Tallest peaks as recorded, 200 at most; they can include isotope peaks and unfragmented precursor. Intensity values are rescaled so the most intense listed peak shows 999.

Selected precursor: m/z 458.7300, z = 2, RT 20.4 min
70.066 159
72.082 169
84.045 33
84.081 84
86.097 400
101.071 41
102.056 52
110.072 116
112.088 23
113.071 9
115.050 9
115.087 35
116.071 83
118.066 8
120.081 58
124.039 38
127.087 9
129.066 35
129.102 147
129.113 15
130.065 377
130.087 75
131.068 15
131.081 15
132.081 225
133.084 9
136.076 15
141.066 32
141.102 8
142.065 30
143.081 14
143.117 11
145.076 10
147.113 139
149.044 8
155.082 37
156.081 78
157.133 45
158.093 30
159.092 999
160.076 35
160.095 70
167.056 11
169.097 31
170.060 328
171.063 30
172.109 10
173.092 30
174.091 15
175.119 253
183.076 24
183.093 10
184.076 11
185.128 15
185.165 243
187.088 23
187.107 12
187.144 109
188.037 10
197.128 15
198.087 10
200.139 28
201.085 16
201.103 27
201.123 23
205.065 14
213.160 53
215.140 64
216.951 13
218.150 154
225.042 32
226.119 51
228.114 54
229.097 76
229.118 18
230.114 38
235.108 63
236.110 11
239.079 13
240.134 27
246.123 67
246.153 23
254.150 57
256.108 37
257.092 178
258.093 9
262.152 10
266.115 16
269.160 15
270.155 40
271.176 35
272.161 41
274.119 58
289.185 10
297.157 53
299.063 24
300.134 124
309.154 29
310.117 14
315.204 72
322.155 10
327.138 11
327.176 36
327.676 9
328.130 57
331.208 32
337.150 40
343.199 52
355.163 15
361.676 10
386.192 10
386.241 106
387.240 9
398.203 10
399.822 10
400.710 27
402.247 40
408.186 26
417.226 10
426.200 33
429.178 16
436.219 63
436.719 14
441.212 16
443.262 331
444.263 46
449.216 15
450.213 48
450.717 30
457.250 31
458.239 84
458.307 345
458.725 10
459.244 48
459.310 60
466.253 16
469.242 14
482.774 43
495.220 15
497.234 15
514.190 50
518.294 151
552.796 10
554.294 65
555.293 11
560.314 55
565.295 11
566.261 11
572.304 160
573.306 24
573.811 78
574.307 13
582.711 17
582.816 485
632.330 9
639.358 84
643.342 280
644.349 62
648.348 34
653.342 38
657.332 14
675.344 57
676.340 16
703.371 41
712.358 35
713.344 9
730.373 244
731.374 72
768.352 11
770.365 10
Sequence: WSAEGPAAK
Match probability: 0.99
Mods: none; Formula: C41H61N11O13; Calculated monoisotopic mass: 915.4450 Da; Cleavages seen: 8 of 8; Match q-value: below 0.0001; Species: Frankia alni; Observed mass: 915.445 Da; Residues whose order the peaks leave open: none
Identified fragments:
* 70.066 = immonium P
* 84.045 = immonium E-H2O
* 84.081 = immonium K-NH3
* 102.056 = immonium E
* 129.102 = y1-H2O
* 130.087 = y1-NH3
* 147.113 = y1
* 159.092 = immonium W
* 160.095 = immonium W+i
* 200.139 = y2-H2O
* 201.123 = y2-NH3
* 218.150 = y2
* 226.119 = int. GPA
* 240.134 = int. PAA
* 246.123 = a2
* 256.108 = b2-H2O
* 271.176 = y3-H2O
* 272.161 = y3-NH3
* 274.119 = b2
* 289.185 = y3
* 297.157 = int. GPAA
* 355.163 = int. AEGP
* 386.241 = y4
* 443.262 = y5
* 444.263 = y5+i
* 450.213 = precursor-NH3^2
* 450.717 = precursor-NH3^2+i
* 554.294 = y6-H2O
* 555.293 = y6-H2O+i
* 572.304 = y6
* 573.306 = y6+i
* 574.307 = y6+2i
* 643.342 = y7
* 644.349 = y7+i
* 712.358 = y8-H2O
* 713.344 = y8-NH3
* 730.373 = y8
* 731.374 = y8+i

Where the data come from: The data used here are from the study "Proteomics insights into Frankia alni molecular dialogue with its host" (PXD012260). The analysed material came from Frankia alni ACN14a. Sample details: strain: ACN14a. The protein sample was treated with trypsin for digestion. Measured on Q Exactive.